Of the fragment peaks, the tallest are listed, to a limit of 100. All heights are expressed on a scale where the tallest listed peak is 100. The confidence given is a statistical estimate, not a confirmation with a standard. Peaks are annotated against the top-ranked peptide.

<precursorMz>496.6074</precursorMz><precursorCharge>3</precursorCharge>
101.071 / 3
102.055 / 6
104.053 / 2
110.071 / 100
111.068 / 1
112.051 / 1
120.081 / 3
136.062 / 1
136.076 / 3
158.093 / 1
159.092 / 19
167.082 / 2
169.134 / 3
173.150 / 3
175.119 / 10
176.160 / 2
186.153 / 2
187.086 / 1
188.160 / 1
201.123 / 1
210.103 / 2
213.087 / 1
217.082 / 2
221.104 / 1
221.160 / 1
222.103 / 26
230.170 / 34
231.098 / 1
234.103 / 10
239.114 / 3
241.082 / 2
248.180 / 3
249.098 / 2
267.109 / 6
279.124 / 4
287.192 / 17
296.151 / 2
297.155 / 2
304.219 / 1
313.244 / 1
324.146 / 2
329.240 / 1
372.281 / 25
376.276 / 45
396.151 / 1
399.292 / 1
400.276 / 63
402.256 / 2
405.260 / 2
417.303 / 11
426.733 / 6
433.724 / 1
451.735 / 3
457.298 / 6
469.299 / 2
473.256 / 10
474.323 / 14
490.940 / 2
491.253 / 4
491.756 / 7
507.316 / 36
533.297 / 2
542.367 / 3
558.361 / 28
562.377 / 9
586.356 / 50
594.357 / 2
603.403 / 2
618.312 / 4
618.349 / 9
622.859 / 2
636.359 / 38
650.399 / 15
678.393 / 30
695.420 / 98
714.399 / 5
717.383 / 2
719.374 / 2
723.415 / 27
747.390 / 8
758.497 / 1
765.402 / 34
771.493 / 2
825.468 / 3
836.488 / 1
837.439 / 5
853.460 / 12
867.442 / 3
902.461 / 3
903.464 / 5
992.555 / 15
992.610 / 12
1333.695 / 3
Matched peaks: {"y1 +K(+229.16)": 376.276, "y2 +M": 507.316, "y3 +E": 636.359, "y4 +E": 765.402, "y5 +H": 902.461, "y5²⁺": 451.735, "b1 +(+229.16)-G": 287.192, "b2 +L": 400.276, "b3 +W": 586.356, "b4 +H": 723.415, "b5²⁺ +E": 426.733, "b6²⁺ +E": 491.253, "y3-H2O": 618.349, "y4-H2O": 747.390, "a2": 372.281, "a3": 558.361, "a4": 695.420, "int(HE-CO)": 239.114, "int(HE-H2O)": 249.098, "int(HE)": 267.109, "int(WH-CO)": 296.151, "int(WH)": 324.146, "int(HEE)": 396.151, "immonium E": 102.055, "immonium M": 104.053, "immonium H": 110.071, "immonium W": 159.092, "whole tag": 230.170}
Assignment: (+229.16)-GLWHEEMK(+229.16) - secure
Modified residues: a TMT 6/10/11-plex tag on the N-terminus and a TMT 6/10/11-plex tag on K8; Theoretical neutral mass: 1486.8008 Da; Error: -0.3 ppm; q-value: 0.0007; Protein: Ribonucleoside-diphosphate reductase large subunit (RRM1, P23921); Residues whose order the peaks leave open: none

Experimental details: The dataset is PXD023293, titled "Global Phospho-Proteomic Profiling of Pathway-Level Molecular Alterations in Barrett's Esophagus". Organism(s): Homo sapiens. Sample details: material: esophageal biopsy; multiplexed: Barrett's esophagus, paired adjacent normal and non-Barrett's control biopsies. Digestion: trypsin. Instrument of acquisition: Q Exactive HF-X. Fragments with a clear isotope pattern were recalculated as singly charged ions.